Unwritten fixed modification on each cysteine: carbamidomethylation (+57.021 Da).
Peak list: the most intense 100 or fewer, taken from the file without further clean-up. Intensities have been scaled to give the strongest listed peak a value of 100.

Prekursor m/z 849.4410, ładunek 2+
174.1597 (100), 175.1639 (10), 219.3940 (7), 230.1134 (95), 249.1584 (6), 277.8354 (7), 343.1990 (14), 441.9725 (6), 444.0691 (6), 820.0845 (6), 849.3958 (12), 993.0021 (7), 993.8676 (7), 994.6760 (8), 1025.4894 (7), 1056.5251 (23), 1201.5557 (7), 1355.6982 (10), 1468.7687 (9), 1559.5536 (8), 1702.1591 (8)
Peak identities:
  1056.5251 y9
  1355.6982 y11
  1468.7687 y12
  230.1134 b2
  343.1990 b3
Proposed peptide: TQLWLSYQTTEVTK (low)
Neutral mass: 1696.867 Da

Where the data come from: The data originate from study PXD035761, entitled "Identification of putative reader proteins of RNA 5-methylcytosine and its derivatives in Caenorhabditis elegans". Biological source: Caenorhabditis elegans. Sample details: material: whole worm lysate, RNA bait pulldown; time: gravid adult; medium: NGM plates with E. coli HB101. The proteins had been digested by trypsin. Instrument of acquisition: Q Exactive. Processing: isotope clusters collapsed and converted to charge 1; other peaks left as measured.